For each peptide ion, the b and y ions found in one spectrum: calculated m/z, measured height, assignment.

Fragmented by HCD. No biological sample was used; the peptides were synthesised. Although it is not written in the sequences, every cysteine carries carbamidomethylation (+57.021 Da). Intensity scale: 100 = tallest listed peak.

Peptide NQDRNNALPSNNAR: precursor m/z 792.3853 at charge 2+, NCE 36
mz:175.119 int:36 = y1
mz:243.109 int:8 = b2
mz:246.156 int:6 = y2
mz:514.237 int:9 = b4
mz:561.274 int:5 = y5
mz:613.821 int:93 = y11^2
mz:658.327 int:100 = y6
mz:742.323 int:7 = b6
mz:771.411 int:32 = y7
mz:813.360 int:17 = b7
mz:842.448 int:19 = y8
mz:926.444 int:91 = b8
mz:956.491 int:9 = y9
mz:1070.534 int:25 = y10
mz:1224.572 int:6 = b11

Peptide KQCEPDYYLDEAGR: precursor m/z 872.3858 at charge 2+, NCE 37
mz:175.119 int:16 = y1
mz:232.140 int:5 = y2
mz:257.161 int:12 = b2
mz:303.178 int:27 = y3
mz:417.191 int:8 = b3
mz:432.220 int:66 = y4
mz:546.234 int:7 = b4
mz:547.247 int:14 = y5
mz:599.772 int:3 = y10^2
mz:643.287 int:2 = b5
mz:660.331 int:17 = y6
mz:758.314 int:3 = b6
mz:823.394 int:18 = y7
mz:921.377 int:2 = b7
mz:986.458 int:67 = y8
mz:1084.440 int:4 = b8
mz:1101.485 int:10 = y9
mz:1198.537 int:100 = y10
mz:1327.580 int:13 = y11
mz:1487.611 int:32 = y12
mz:1615.669 int:4 = y13

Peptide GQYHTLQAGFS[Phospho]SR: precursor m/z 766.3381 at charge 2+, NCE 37
mz:175.119 int:33 = y1
mz:186.087 int:100 = b2
mz:262.151 int:27 = y2
mz:486.210 int:32 = b4
mz:587.257 int:29 = b5
mz:700.341 int:18 = b6

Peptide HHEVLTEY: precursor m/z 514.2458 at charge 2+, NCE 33
mz:182.081 int:100 = y1
mz:252.122 int:3 = b4^2
mz:275.125 int:45 = b2
mz:308.664 int:2 = b5^2
mz:311.124 int:3 = y2
mz:359.188 int:9 = b6^2
mz:404.168 int:21 = b3
mz:412.171 int:3 = y3
mz:503.236 int:66 = b4
mz:616.320 int:36 = b5
mz:717.368 int:16 = b6
mz:846.410 int:13 = b7

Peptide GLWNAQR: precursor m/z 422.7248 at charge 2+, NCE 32
mz:171.113 int:11 = b2
mz:175.119 int:19 = y1
mz:303.178 int:11 = y2
mz:337.672 int:2 = y5^2
mz:357.192 int:6 = b3
mz:374.215 int:31 = y3
mz:471.235 int:17 = b4
mz:488.258 int:93 = y4
mz:674.337 int:100 = y5